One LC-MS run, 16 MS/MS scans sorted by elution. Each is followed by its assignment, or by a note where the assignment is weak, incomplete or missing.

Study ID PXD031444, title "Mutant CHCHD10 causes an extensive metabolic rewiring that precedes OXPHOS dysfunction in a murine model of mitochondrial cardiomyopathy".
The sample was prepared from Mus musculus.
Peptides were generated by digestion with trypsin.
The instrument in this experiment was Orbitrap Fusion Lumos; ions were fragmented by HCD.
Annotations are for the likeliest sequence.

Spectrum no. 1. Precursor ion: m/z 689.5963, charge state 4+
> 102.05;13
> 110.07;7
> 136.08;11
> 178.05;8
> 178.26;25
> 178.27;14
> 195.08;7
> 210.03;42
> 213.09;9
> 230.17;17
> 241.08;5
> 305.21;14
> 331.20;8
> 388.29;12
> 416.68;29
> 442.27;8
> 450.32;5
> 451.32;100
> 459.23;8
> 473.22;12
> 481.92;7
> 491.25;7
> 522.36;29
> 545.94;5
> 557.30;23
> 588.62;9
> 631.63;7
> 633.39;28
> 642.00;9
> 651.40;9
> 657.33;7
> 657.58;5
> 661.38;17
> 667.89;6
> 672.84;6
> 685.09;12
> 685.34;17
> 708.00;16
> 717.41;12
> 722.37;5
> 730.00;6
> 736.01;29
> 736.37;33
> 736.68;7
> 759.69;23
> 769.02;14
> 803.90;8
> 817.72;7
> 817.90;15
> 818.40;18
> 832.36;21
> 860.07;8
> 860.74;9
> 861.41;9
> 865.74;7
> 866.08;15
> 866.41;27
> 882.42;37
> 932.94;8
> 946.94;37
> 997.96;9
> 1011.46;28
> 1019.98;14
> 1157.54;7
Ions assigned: y1 +K(tmtpro) 451.32, y2 +A 522.36, y3 +E 651.40, y13^3 642.00, y16^2 +DC(cam)D 1157.54, b1 +(tmtpro)-H 442.27, b2 +D 557.30, b4 +C(cam)D 832.36, b4^2 416.68, b5^2 +L 473.22, b9^2 736.37, b9^3 491.25, b10^2 +Y 817.90, b11^2 +E 882.42, b11^3 588.62, b12^2 +E 946.94, b12^3 631.63, b13^2 +E 1011.46, b16^3 +T(-h2o)EA 769.02, y3-H2O 633.39, y4-NH3 717.41, prec-H2O^4 685.09, prec-NH3^4 685.34, int. ET(-h2o)-H2O 195.08, int. ET(-h2o) 213.09, immonium E 102.05, immonium H 110.07, immonium Y 136.08, intact tag 305.21, b10^2 isotope 818.40
Proposed peptides:
1. (tmtpro)-HDC(cam)DLLREQYEEET(-h2o)EAK(tmtpro)	medium, 70%
2. (tmtpro)-HDC(cam)DLLREQYEEETE(-h2o)AK(tmtpro)	very low, 15%
These differ only in where the modification sits.
Taxon: Mus musculus

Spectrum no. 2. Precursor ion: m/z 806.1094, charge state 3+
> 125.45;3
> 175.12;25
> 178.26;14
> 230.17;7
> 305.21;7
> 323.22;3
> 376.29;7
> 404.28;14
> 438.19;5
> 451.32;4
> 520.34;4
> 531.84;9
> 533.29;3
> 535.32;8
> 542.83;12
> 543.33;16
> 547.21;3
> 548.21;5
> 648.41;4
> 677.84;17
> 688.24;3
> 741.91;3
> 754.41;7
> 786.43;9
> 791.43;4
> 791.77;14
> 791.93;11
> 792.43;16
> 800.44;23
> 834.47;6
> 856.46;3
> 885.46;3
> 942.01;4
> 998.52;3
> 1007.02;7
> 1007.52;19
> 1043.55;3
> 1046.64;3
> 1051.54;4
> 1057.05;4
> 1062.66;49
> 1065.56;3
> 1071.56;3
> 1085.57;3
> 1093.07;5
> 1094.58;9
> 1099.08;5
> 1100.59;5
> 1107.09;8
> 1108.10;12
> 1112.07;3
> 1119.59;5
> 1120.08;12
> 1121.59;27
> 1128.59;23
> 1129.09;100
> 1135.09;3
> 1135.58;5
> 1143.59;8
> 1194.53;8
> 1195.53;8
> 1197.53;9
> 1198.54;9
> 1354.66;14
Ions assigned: no ion series assigned
Proposed peptides: no reliable match

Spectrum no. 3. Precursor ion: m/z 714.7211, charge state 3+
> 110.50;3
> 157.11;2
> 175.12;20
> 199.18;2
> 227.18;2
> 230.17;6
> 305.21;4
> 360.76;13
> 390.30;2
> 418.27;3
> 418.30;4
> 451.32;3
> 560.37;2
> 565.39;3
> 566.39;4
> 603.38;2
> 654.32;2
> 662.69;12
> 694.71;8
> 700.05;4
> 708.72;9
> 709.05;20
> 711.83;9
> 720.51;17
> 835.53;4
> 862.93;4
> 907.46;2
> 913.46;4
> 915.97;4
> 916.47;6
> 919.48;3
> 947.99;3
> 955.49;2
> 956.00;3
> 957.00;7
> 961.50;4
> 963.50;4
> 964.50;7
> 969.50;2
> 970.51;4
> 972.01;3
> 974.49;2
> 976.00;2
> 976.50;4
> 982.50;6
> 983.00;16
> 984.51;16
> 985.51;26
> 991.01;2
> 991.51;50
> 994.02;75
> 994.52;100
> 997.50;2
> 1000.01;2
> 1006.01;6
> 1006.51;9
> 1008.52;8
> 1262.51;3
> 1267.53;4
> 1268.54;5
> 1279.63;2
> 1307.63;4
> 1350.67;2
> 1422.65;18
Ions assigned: y1 +R 175.12, y3 +LK(tmtpro) 720.51, y3^2 360.76, y4 +D 835.53, y4^2 418.27, y11^2 862.93, b1 +(tmtpro)-L 418.30, b8 1307.63, b9 +D 1422.65, y1-H2O 157.11, a1 390.30, a8 1279.63, prec-H2O^3 708.72, prec-NH3^3 709.05, intact tag 305.21
Proposed peptides:
1. (tmtpro)-LSYTQQMEDLK(tmtpro)R and a sodium ion in place of a proton (+21.982 Da), position not fixed by the fragments	very low, 25%

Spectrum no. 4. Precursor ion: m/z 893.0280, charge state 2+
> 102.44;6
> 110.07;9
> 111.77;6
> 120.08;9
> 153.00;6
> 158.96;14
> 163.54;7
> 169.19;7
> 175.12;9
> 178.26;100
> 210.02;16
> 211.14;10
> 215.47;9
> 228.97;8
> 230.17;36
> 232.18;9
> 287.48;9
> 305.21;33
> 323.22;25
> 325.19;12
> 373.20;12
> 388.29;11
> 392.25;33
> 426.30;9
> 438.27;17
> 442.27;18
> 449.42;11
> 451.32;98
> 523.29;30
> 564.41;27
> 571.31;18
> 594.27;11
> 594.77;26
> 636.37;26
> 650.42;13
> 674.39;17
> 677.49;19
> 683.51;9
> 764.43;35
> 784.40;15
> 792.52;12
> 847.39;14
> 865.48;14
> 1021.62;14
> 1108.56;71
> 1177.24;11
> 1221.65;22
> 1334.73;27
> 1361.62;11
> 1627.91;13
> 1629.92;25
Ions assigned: y1 +K(tmtpro) 451.32, y2 +I 564.41, y3 +I 677.49, y4 +D 792.52, y6 +TQ 1021.62, b1 +(tmtpro)-S 392.25, b2 +M 523.29, b3 +L 636.37, b4 +Q 764.43, b5 +T 865.48, b7 +QD 1108.56, b8 +I 1221.65, b9 +I 1334.73, intact tag 305.21
Proposed peptides:
1. (tmtpro)-SMLQTQDIIK(tmtpro)	high, 99%
Elemental formula: C66[13C]14H139N15[15N]4O23S | Monoisotopic mass: 1784.0363 Da | Precursor mass error: +2.9 ppm | Taxon: Mus musculus | Order not fixed by the main ion series: none

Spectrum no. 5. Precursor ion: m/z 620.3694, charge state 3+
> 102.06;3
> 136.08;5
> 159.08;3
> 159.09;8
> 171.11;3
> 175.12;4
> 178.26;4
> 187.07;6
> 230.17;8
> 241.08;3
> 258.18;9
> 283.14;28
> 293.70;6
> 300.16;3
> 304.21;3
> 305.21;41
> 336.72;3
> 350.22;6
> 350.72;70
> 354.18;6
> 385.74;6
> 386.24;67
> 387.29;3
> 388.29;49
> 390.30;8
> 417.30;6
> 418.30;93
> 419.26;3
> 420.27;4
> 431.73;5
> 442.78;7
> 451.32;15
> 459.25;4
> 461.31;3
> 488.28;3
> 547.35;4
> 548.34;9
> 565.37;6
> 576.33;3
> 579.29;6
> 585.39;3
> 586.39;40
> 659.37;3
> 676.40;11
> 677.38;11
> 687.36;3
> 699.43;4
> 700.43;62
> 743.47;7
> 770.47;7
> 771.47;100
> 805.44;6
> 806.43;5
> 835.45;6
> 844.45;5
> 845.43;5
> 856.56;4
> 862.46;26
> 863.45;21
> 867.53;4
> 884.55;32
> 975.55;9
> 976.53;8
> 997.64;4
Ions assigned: y1 +K(tmtpro) 451.32, y2 +N 565.37, y3 +E(-h2o) 676.40, y4 +E 805.44, y5 +G 862.46, y5^2 431.73, y6 +L 975.55, y6^2 488.28, b1 +(tmtpro)-L 418.30, b3 +PA 586.39, b4 +N 700.43, b5 +A 771.47, b6 +L 884.55, b7 +L 997.64, y2-H2O 547.35, y2-NH3 548.34, y3-NH3 659.37, y5-H2O 844.45, y5-NH3 845.43, b6-NH3 867.53, a1 390.30, a5 743.47, a6 856.56, int. GE-CO 159.08, int. LG 171.11, int. GE 187.07, int. EE(-h2o) 241.08, int. PAN 283.14, int. LGE 300.16, int. PANA 354.18, immonium E 102.06, intact tag 305.21
Proposed peptides:
1. (tmtpro)-LPANALLGEE(-h2o)NK(tmtpro)	low, 55%
2. (tmtpro)-LPANALLGE(-h2o)ENK(tmtpro)	very low, 35%
These differ only in where the modification sits.
Taxon: Mus musculus

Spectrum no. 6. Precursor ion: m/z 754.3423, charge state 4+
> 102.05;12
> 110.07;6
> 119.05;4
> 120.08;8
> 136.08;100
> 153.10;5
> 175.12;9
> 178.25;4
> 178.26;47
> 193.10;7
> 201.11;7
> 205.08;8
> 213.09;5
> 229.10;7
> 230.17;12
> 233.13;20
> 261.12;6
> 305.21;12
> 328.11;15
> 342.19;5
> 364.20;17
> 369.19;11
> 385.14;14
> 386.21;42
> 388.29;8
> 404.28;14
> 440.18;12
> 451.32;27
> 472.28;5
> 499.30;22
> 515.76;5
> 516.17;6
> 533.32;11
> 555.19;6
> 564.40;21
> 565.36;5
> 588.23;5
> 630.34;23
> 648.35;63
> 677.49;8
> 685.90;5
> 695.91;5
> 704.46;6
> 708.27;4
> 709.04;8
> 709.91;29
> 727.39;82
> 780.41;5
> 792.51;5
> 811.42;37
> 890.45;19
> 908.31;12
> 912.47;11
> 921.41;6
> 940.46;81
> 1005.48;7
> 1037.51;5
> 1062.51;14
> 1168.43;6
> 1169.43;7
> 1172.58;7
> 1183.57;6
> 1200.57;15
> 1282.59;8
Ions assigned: y1 +R 175.12, y3 +PN 386.21, y4 +L 499.30, y5 +M 630.34, y6 +P 727.39, y6^2 364.20, y7 +Y 890.45, y8 +D 1005.48, y9 +G 1062.51, y11 +GY 1282.59, b1 +(tmtpro)-V 404.28, b2 +E 533.32, b3 +D 648.35, b4 +Y 811.42, b5 +E 940.46, b6 +P 1037.51, b7 +Y 1200.57, y3-NH3 369.19, a5 912.47, a7 1172.58, int. PM-CO 201.11, int. PD 213.09, int. PM 229.10, int. PY-CO 233.13, int. PY 261.12, int. PDD 328.11, int. PML 342.19, int. PDDG 385.14, int. PYPDD 588.23, immonium E 102.05, immonium Y 136.08, intact tag 305.21
Proposed peptides:
1. (tmtpro)-VEDYEPYPDDGM(ox)GYGDYPMLPNR selected as M+1	medium, 80%
2. (tmtpro)-VEDYEPYP(ox)DDGMGYGDYPMLPNR selected as M+1	very low, 5%
These differ only in where the modification sits.

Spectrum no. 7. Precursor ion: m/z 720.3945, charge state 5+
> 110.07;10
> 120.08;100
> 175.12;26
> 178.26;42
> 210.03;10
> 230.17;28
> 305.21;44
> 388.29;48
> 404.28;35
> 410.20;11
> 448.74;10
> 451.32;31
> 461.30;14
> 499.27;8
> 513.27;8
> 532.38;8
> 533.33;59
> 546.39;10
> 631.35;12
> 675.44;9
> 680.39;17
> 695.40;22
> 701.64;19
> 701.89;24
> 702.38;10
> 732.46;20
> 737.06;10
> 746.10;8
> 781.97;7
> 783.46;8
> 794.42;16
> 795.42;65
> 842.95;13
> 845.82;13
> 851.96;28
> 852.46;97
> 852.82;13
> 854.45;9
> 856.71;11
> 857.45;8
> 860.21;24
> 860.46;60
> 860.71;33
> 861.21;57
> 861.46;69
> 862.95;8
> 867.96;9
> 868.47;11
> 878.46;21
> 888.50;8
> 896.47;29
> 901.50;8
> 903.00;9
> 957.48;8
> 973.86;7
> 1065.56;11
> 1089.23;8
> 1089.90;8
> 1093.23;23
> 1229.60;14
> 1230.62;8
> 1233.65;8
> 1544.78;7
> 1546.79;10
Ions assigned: y1 +R 175.12, y6 631.35, y7 +Y 794.42, y8 +Y 957.48, y9^2 +K(tmtpro) 695.40, y12^2 +PTD(na) 862.95, y18^3 901.50, y22^3 1065.56, b1 +(tmtpro)-V 404.28, b2 +E 533.33, b3 +F 680.39, b4 +D 795.42, b5 +T 896.47, b8 +FGE 1229.60, b5-H2O 878.46, a5 868.47, int. ELK(tmtpro) 675.44, int. GELK(tmtpro) 732.46, immonium F 120.08, intact tag 305.21
Proposed peptides:
1. (tmtpro)-VEFDTFGELK(tmtpro)VPTDK(tmtpro)YYGAQTVR plus a sodium ion in place of a proton (+21.982 Da), site not determined	fairly high, 90%
Taxon: Mus musculus

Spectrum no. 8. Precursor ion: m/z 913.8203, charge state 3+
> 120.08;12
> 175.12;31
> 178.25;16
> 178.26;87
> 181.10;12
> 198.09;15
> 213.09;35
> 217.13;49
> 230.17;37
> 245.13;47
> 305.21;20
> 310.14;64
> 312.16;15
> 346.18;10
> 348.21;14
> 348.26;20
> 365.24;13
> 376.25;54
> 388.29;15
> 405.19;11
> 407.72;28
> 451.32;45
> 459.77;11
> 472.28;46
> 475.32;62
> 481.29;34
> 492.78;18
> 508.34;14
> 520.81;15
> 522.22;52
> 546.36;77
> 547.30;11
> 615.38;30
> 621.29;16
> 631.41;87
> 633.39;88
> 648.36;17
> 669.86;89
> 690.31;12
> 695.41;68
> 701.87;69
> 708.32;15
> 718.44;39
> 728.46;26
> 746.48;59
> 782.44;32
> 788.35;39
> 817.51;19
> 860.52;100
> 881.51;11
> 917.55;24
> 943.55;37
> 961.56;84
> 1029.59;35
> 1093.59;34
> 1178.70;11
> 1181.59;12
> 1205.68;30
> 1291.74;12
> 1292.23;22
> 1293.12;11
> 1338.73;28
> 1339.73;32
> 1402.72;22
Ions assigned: y1 +K(tmtpro) 451.32, y3 +PM(ox) 695.41, y3^2 348.21, y4 +S 782.44, y5 +V 881.51, y7 +PD 1093.59, y7^2 547.30, y10 +PPD 1402.72, y10^2 701.87, b1 +(tmtpro)-A 376.25, b2 +V 475.32, b3 +A 546.36, b4 +S 633.39, b5 +L 746.48, b6 +N 860.52, b7 +T 961.56, b9 +PF 1205.68, y3-CH4SO 631.41, y5-CH4SO 817.51, y7-CH4SO 1029.59, y10-CH4SO 1338.73, y10-CH4SO^2 669.86, b4-H2O 615.38, b5-H2O 728.46, b7-H2O 943.55, a1 348.26, int. PD 213.09, int. PF-CO 217.13, int. PF 245.13, int. PPD 310.14, int. PDV 312.16, int. TPF 346.18, int. PPDPD 522.22, int. PPDPDV 621.29, immonium F 120.08, intact tag 305.21, y10-CH4SO isotope 1339.73
Proposed peptides:
1. (tmtpro)-AVASLNTPFMPPDPDVSPM(ox)K(tmtpro) selected as M+1	fairly high, 90%
2. (tmtpro)-AVASLNTPFMPPDPDVSP(ox)MK(tmtpro) selected as M+1	very low, 5%
These differ only in where the modification sits.
Elemental formula: C110[13C]14H198N24[15N]4O36S2 | Monoisotopic mass: 2737.4316 Da | Taxon: Mus musculus | Order not fixed by the main ion series: P8-F9, P11-D13, P14-D15, P18-M19

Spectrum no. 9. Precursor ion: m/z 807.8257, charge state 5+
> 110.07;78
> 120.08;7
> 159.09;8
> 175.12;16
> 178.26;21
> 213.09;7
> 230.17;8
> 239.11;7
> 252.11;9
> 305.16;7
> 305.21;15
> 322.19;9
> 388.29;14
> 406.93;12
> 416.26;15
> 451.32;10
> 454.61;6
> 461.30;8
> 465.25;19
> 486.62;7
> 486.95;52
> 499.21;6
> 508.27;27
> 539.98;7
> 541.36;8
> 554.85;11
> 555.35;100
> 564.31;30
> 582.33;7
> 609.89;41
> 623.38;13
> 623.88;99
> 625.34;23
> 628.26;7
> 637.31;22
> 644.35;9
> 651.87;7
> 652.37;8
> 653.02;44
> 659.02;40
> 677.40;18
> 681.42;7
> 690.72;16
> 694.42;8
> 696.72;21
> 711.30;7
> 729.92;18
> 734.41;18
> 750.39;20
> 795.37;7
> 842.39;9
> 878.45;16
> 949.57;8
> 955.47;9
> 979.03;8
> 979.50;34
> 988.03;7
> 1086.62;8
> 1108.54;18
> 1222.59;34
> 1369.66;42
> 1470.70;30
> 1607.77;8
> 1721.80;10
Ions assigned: y1 +R 175.12, y2 +F 322.19, y3 +W 508.27, y4 +E 637.31, y5 +I 750.39, y6 +Q 878.45, y7 +T 979.50, y8 +E 1108.54, y9 +N 1222.59, y10 +F 1369.66, y11 +T 1470.70, y12 +H 1607.77, y13 +N 1721.80, b1 +(tmtpro)-C(cam) 465.25, b2 +V 564.31, b3 +I 677.40, b4^2 +K(tmtpro) 555.35, b5^2 +H 623.88, b5^3 416.26, b7^2 +PN(deam) 729.92, b7^3 486.95, b10^3 +GTQ 582.33, b11^3 +E 625.34, b12^2 +T 988.03, b12^3 659.02, b13^3 +I 696.72, b14^3 +L 734.41, y2-NH3 305.16, y12-H2O^2 795.37, b12-H2O^2 979.03, int. PN(deam) 213.09, int. HT 239.11, int. NH 252.11, int. PN(deam)GTQ 499.21, int. PN(deam)GTQE 628.26, immonium H 110.07, immonium F 120.08, immonium W 159.09, intact tag 305.21
Proposed peptides:
1. (tmtpro)-C(cam)VIK(tmtpro)HPN(deam)GTQETILLNHTFNETQIEWFR	fairly high, 95%
Elemental formula: C169[13C]14H282N44[15N]4O52S | Monoisotopic mass: 4034.0970 Da | Precursor mass error: -1.2 ppm | Taxon: Mus musculus | Order not fixed by the main ion series: P6-N7, G8-Q10

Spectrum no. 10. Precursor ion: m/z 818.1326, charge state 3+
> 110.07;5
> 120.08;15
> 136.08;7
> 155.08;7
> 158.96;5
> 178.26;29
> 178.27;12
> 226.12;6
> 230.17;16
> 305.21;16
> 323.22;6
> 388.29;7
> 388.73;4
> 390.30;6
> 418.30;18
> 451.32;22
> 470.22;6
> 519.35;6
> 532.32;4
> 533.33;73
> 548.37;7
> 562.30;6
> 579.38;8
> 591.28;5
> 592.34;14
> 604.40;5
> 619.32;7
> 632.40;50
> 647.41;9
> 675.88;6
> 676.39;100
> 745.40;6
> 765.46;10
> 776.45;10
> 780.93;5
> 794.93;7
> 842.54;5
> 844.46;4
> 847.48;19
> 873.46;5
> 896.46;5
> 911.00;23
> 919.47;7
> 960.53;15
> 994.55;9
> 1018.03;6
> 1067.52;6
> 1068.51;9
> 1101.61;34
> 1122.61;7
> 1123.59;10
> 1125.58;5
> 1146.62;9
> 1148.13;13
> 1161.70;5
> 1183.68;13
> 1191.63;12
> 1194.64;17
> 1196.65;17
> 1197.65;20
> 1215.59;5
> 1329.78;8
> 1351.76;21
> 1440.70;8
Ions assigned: no ion series assigned
Proposed peptides: no reliable match

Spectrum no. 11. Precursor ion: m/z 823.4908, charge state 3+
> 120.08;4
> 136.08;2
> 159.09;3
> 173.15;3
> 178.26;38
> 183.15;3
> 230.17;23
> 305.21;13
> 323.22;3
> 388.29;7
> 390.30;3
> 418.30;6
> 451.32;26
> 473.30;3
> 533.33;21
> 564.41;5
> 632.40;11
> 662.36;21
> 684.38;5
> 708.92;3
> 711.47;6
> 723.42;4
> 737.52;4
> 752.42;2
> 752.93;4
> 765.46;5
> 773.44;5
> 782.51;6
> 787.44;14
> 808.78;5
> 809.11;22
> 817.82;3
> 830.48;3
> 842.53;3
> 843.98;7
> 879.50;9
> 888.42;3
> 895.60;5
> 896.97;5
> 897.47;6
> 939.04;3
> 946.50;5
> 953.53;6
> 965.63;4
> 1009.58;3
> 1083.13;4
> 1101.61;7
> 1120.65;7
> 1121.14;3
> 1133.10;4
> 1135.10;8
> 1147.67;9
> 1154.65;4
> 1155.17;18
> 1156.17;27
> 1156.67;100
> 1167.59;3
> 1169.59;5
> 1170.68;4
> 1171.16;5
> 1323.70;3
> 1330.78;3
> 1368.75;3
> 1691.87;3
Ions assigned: y1 +K(tmtpro) 451.32, y2 +L 564.41, y3 +F 711.47, y4 +A 782.51, y5 +I 895.60, y10^2 752.42, b1 +(tmtpro)-K(tmtpro) 737.52, b3 +VE 965.63, b8^2 787.44, b9^2 +I 843.98, b10^2 +A 879.50, b12^2 +FL 1009.58, prec-NH3^3 817.82, immonium F 120.08, intact tag 305.21, y10^2 isotope 752.93
Proposed peptides:
1. (tmtpro)-K(tmtpro)VESLQEEIAFLK(tmtpro) + a sodium ion in place of a proton (+21.982 Da) (site open)	fairly high, 90%
Taxon: Mus musculus

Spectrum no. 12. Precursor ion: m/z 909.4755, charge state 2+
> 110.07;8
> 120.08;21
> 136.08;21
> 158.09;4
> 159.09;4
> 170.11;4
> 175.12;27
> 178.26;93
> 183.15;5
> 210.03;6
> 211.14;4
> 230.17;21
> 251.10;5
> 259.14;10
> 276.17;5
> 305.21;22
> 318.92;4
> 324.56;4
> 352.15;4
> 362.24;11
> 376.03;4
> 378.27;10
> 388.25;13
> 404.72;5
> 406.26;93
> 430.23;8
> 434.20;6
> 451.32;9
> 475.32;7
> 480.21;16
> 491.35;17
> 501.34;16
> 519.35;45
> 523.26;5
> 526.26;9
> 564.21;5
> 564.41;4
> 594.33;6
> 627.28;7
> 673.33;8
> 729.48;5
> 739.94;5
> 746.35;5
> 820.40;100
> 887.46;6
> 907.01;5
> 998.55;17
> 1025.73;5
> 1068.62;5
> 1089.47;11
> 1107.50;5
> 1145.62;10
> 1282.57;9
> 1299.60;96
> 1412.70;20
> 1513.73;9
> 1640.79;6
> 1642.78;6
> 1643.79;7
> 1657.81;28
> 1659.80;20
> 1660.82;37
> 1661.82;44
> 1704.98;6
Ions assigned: y1 +R 175.12, y2 +T 276.17, y4 +SY 526.26, y5 +F 673.33, y6 +F 820.40, y9 +DGD(-h2o) 1089.47, y11 +PI 1299.60, y12 +I 1412.70, b1 +(tmtpro)-T 406.26, b2 +I 519.35, b4 +PI 729.48, b7 +DGD(-h2o) 998.55, b8 +F 1145.62, y1-NH3 158.09, y2-NH3 259.14, y11-NH3 1282.57, b2-H2O 501.34, a1 378.27, a2 491.35, int. IP-CO 183.15, int. IP 211.14, int. SY 251.10, int. SYT 352.15, int. PIDGD(-h2o) 480.21, int. PIDGD(-h2o)F 627.28, immonium F 120.08, immonium Y 136.08, intact tag 305.21
Proposed peptides:
1. (tmtpro)-TIPIDGD(-h2o)FFSYTR	low, 45%
2. (tmtpro)-TIPID(-h2o)GDFFSYTR	low, 45%
These differ only in where the modification sits.
Taxon: Mus musculus

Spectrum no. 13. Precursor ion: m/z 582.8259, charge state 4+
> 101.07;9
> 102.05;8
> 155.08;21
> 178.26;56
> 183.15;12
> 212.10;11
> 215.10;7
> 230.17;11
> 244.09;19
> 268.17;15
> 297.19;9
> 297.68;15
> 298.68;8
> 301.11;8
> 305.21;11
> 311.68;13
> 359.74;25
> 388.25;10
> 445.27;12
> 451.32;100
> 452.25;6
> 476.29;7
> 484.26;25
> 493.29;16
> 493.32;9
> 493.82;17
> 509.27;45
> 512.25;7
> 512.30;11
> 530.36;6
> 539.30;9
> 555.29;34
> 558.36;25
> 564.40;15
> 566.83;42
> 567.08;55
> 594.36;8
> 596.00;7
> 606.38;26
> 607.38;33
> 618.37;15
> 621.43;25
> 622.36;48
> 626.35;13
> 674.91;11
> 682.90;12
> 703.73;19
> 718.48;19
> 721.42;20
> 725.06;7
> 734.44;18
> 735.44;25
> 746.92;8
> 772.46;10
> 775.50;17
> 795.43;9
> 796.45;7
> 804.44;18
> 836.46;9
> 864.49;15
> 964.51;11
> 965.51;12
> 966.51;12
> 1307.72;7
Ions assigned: y1 +K(tmtpro) 451.32, y2 +I 564.40, y3 +G 621.43, y4 +P 718.48, y4^2 359.74, y5 +G 775.50, y5^2 388.25, y7^2 +PL 493.32, y9^2 +VE(ca) 626.35, y10^2 +L 682.90, y11^2 +Q 746.92, y12^2 +D 804.44, b1 +(tmtpro)-M(ox) 452.25, b2 +G 509.27, b3 +L 622.36, b4 +V 721.42, b5 +D 836.46, b6 +Q 964.51, y12-H2O^2 795.43, b2-CH4SO 445.27, b3-CH4SO 558.36, b5-CH4SO 772.46, a3 594.36, prec-CH4SO^4 566.83, int. GPG 212.10, int. PLG 268.17, immonium Q 101.07, intact tag 305.21, prec-CH4SO^4 isotope 567.08, b6 isotope 965.51, b6 2nd isotope 966.51
Proposed peptides:
1. (tmtpro)-M(ox)GLVDQLVEPLGPGIK(tmtpro) + a calcium ion in place of two protons (+37.947 Da) (site open)	fairly high, 90%
Taxon: Mus musculus

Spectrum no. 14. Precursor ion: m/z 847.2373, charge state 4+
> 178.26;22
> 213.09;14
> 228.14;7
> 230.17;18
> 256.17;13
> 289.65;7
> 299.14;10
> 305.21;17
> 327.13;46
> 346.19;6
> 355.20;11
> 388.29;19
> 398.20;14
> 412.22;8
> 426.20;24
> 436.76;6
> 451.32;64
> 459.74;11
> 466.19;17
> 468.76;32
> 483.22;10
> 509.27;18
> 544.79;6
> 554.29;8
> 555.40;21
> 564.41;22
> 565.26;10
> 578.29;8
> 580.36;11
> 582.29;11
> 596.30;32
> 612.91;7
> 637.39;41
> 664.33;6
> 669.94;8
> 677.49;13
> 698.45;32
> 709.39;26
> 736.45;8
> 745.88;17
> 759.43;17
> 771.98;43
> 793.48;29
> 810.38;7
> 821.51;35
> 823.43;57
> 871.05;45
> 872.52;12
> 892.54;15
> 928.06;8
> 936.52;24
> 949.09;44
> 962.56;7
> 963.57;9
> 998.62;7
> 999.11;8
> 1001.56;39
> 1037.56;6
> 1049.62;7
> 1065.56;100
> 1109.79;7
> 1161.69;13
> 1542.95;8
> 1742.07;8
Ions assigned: y1 +K(tmtpro) 451.32, y2 +E 580.36, y3 +G 637.39, y4 +V 736.45, y5 +G 793.48, y6 +V 892.54, b5-NH3^2 459.74, b6-NH3^2 509.27, b7-NH3^2 544.79, intact tag 305.21
Proposed peptides:
1. QMK(tmtpro)NEVAALTAAGK(tmtpro)EVMIVGVGEK(tmtpro)	fairly high, 90%
Elemental formula: C130[13C]21H260N32[15N]6O43S2 | Monoisotopic mass: 3384.9295 Da | Precursor mass error: -2.8 ppm | Taxon: Mus musculus | Order not fixed by the main ion series: Q1-I18

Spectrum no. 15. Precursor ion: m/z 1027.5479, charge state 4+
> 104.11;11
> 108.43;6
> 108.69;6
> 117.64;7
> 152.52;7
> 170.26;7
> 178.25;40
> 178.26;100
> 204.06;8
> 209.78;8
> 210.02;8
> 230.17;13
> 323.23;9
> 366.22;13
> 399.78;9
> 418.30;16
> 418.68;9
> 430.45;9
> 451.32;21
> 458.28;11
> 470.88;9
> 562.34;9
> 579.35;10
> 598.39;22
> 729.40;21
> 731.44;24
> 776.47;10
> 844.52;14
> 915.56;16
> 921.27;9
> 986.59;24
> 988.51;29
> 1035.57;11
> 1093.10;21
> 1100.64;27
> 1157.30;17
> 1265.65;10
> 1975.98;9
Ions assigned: y1 +K(tmtpro) 451.32, y4 +PPM 776.47, y8^2 579.35, y15 1975.98, y15^2 988.51, b1 +(tmtpro)-L 418.30, b4 +QQG 731.44, b5 +L 844.52, b6 +A 915.56, b7 +A 986.59, b8 +N 1100.64
Proposed peptides:
1. (tmtpro)-LQQGLAANP(ox)SGYGPLTELPDWSFADGRPAPPMK(tmtpro) selected as M+1	low, 45%
2. (tmtpro)-LQQGLAANPSGYGP(ox)LTELPDWSFADGRPAPPMK(tmtpro) selected as M+1	low, 40%
These differ only in where the modification sits.
Taxon: Mus musculus

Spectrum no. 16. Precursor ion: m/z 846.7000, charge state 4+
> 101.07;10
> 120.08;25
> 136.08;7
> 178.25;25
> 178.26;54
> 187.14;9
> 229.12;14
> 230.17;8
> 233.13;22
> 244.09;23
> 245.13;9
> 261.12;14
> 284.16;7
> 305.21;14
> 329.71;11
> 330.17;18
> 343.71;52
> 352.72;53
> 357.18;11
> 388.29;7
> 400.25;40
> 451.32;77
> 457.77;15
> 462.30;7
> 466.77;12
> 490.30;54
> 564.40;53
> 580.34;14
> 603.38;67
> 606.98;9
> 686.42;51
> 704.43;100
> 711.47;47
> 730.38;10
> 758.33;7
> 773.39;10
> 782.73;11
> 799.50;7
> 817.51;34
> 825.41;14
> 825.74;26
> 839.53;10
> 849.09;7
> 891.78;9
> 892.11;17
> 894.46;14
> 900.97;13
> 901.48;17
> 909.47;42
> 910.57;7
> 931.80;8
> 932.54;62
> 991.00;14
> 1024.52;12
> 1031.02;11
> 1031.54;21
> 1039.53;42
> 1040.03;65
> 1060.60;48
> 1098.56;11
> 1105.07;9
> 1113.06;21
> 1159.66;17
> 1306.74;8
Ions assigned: y1 +K(tmtpro) 451.32, y2 +L 564.40, y3 +F 711.47, y4 +Q 839.53, y5 +A 910.57, y13^2 909.47, y14^2 +Y 991.00, y15^2 +P 1039.53, y16^2 +F 1113.06, b2 +(tmtpro)-GQ 490.30, b3 +L 603.38, b4 +T 704.43, b5 +I 817.51, b6 +D 932.54, b7 +Q 1060.60, b8 +V 1159.66, b9 +F 1306.74, y15-NH3^2 1031.02, b4-H2O 686.42, b5-H2O 799.50, a2 462.30, int. ID 229.12, int. PY-CO 233.13, int. DQ 244.09, int. FP 245.13, int. PY 261.12, int. PSV 284.16, int. TID 330.17, int. IDQ 357.18, immonium Q 101.07, immonium F 120.08, immonium Y 136.08, intact tag 305.21, y15^2 isotope 1040.03
Proposed peptides:
1. (tmtpro)-GQLTIDQVFPYPSVLSEEQAQFLK(tmtpro), carrying a calcium ion in place of two protons (+37.947 Da) at an undetermined site	fairly high, 90%
Taxon: Mus musculus